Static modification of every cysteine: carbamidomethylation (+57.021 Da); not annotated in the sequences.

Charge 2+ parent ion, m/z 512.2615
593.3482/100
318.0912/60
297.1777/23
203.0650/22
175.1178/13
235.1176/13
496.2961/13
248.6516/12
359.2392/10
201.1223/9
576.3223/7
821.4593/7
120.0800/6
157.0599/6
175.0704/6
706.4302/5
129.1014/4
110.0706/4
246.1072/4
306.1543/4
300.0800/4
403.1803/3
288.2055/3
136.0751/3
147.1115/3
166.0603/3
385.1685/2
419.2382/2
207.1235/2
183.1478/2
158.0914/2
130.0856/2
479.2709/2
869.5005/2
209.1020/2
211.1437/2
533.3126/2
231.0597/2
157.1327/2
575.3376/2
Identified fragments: 175.1178 [y1], 359.2392 [y3], 496.2961 [y4], 248.6516 [y4^2], 593.3482 [y5], 297.1777 [y5^2], 706.4302 [y6], 821.4593 [y7], 203.0650 [b2], 318.0912 [b3], 158.0914 [y1-NH3], 479.2709 [y4-NH3], 576.3223 [y5-NH3], 300.0800 [b3-H2O], 175.0704 [a2], 183.1478 [int(IP-CO)], 207.1235 [int(PH-CO)], 209.1020 [int(HA)], 211.1437 [int(IP)], 231.0597 [int(DD)], 235.1176 [int(PH)], 306.1543 [int(PHA)], 419.2382 [int(IPHA)], 110.0706 [imm(H)]
Suggested sequence: SDDIPHALR
Match confidence: 0.99
Modified residues: none | Formula: C43H70N14O15 | Precursor error: -5.9 ppm | Backbone bonds with an ion: 6 of 8 | Organism: Homo sapiens | Measured neutral mass: 1022.508 Da | Termini: one end was not made by the enzyme | Stretches of unproven order: S1-D2, A7-L8

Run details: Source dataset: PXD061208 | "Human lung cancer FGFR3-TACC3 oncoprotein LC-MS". The sample was sourced from Homo sapiens. The study looks for interaction partners that may mediate oncogenesis driven by the FGFR3-TACC3 fusion in lung cancer. FLAG immunoprecipitates from A549 cells expressing FGFR3 or one of two FGFR3-TACC3 fusion variants (FTS, FTL) were analysed by label-free quantitative proteomics. RIPA lysis, anti-FLAG M2 bead immunoprecipitation, FASP trypsin digestion; nanoLC (C18, 60 min gradient) on Orbitrap Exploris 480 with FAIMS (-40/-60 V), DDA HCD, label-free. Proteins were cut into peptides with trypsin. Note that the data were acquired on Orbitrap Exploris 480 with HCD fragmentation.